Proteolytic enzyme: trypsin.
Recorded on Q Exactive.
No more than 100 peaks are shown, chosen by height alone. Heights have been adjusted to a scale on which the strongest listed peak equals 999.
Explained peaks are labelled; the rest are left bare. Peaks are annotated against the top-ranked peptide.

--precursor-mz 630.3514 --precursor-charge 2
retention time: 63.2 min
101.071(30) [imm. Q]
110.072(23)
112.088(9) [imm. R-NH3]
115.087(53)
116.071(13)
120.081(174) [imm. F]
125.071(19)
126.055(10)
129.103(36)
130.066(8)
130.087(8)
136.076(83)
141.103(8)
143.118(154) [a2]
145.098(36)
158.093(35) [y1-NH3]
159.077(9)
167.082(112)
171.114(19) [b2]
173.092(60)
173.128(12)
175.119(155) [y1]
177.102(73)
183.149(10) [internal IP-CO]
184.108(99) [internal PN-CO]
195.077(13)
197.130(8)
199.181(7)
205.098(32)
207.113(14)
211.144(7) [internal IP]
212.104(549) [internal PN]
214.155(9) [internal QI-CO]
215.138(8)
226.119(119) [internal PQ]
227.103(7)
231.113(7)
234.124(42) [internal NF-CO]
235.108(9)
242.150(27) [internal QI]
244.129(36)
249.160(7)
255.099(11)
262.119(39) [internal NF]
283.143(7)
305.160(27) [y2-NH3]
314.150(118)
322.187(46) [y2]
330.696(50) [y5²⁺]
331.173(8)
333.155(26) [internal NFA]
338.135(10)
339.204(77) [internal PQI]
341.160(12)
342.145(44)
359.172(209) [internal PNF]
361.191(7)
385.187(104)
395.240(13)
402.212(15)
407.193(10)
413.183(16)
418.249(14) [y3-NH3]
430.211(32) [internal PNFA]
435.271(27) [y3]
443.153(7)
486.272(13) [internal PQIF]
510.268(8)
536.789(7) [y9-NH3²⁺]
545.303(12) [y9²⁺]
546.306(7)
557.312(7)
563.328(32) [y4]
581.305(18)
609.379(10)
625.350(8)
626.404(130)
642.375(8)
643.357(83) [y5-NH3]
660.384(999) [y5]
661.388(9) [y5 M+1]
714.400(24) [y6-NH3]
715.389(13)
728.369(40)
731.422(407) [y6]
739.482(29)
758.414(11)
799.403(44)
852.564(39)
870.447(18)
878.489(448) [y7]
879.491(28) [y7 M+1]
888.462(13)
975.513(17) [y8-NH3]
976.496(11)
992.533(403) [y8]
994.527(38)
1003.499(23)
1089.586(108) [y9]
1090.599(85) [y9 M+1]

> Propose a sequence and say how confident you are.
{"GIPNFAPQIFR": "high"}
Probable co-eluting peptide: TAAYLIPILQR, 2+, precursor 629.88. Ions: b2 173.092, b3 244.129, b4 407.193, y5 626.404, y6 739.482, y7 852.564